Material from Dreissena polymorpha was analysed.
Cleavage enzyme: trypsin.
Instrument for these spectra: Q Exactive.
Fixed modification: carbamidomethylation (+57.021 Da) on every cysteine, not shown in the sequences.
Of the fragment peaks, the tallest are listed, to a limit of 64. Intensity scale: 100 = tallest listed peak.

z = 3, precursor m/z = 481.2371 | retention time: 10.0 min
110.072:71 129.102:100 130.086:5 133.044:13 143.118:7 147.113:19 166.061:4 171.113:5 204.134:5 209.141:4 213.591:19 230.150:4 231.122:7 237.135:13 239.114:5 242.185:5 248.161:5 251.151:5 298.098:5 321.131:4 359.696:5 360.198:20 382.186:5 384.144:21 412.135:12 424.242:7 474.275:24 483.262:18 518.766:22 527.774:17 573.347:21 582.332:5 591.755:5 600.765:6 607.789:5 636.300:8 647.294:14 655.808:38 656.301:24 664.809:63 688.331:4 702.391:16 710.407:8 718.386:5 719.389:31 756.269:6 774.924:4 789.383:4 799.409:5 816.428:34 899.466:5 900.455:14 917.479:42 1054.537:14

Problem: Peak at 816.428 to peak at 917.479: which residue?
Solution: Between the peaks lies a gap of 101.051, matching threonine (T), for which the residue mass is 101.048.

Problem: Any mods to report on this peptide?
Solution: None.

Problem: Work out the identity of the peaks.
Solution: y(1) +K 147.113, y(2) +G 204.134, y(4) +NR 474.275, y(5) +V 573.347, y(6) +E 702.391, y(7) +N 816.428, y(8) +T 917.479, y(9) +H 1054.537, y(9)++ 527.774, y(10)++ +C 607.789, y(11)++ +G 636.300, y(12)++ +G 664.809, b(2) +LG 171.113, y(1)-H2O 129.102, y(1)-NH3 130.086, y(7)-NH3 799.409, y(8)-H2O 899.466, y(8)-NH3 900.455, y(9)-H2O++ 518.766, y(12)-H2O++ 655.808, y(12)-NH3++ 656.301, a(2) 143.118, internal-HT 239.114, internal-CH 298.098, imm(H) 110.072, imm(C(cam)) 133.044

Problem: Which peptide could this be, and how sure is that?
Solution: LGGCHTNEVNRGK (confident, 99%)

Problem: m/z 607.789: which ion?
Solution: m/z 607.789 is assigned as y(10)++, that is, the last 10 residues (CHTNEVNRGK), charge 2+.

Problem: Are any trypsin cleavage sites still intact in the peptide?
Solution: 1 skipped, after R11.

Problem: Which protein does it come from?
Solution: Uncharacterized protein (DPMN_147992, A0A9D4FAZ6), residues 102 to 114.

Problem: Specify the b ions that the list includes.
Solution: b2.